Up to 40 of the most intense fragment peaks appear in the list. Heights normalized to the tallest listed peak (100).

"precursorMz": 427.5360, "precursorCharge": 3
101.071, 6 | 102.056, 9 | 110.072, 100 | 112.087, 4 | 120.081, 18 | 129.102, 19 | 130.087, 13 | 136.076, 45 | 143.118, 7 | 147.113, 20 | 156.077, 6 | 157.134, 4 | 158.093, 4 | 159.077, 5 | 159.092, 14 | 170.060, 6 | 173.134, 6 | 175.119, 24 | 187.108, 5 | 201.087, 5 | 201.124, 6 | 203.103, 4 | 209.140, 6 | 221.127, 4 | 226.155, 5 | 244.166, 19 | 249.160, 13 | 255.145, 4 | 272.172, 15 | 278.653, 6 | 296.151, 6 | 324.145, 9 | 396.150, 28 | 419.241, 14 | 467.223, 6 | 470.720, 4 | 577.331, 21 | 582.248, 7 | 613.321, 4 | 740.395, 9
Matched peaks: 101.07: imm. Q, 102.06: imm. E, 110.07: imm. H, 112.09: imm. R-NH3, 120.08: imm. F, 158.09: y1-NH3, 159.09: imm. W, 175.12: y1, 255.15: y2-NH3, 272.17: y2, 278.65: y4(2+), 296.15: a2, 324.15: b2, 419.24: y3, 470.72: y8-NH3(2+), 613.32: y5
Candidate peptides: {"HWQESGHFPR": "confident, 99%"}
Mods: none
Cleavages seen: 6 of 9
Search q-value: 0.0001

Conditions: Enzyme: trypsin. The fragments were produced by HCD.